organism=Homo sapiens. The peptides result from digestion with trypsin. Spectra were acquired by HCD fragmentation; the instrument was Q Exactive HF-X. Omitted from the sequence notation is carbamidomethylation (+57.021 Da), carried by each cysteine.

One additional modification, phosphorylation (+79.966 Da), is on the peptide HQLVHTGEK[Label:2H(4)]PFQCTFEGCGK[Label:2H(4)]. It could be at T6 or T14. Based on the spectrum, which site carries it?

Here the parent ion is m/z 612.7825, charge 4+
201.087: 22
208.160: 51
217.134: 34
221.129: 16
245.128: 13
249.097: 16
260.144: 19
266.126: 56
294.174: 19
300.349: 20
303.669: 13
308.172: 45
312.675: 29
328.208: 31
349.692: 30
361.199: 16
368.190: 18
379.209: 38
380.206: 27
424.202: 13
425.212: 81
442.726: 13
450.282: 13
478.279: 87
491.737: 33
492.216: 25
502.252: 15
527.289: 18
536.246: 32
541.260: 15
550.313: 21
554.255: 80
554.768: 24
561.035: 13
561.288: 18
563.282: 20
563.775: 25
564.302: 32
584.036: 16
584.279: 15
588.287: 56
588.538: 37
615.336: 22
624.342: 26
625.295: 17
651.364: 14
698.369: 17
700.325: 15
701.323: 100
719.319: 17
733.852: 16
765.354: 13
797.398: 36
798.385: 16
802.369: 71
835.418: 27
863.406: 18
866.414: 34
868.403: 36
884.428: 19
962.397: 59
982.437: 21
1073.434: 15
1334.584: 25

Placement on T6 fits y7 at 802.369, y8 at 962.397 and y11 at 1334.584; placement on T14 does not. The location is T6: HQLVHT[Phospho]GEK[Label:2H(4)]PFQCTFEGCGK[Label:2H(4)].

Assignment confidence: confident, 99%
Fragment ions:
208.16,y2
368.19,y3
425.21,y4
554.26,y5
701.32,y6
802.37,y7
962.40,y8
1334.58,y11
733.85,y12(2+)
798.39,y13(2+)
266.13,b2
379.21,b3
478.28,b4
615.34,b5
308.17,b5(2+)
536.25,y5-H2O
1073.43,y9-NH3
868.40,y15-H3PO4(2+)
249.10,b2-NH3
361.20,b3-H2O
698.37,b6-H3PO4
349.69,b6-H3PO4(2+)
884.43,b8-H3PO4
442.73,b8-H3PO4(2+)
450.28,a4
588.29,precursor-H3PO4(4+)
217.13,PF-CO internal
245.13,PF internal
588.54,precursor-H3PO4(4+) iso1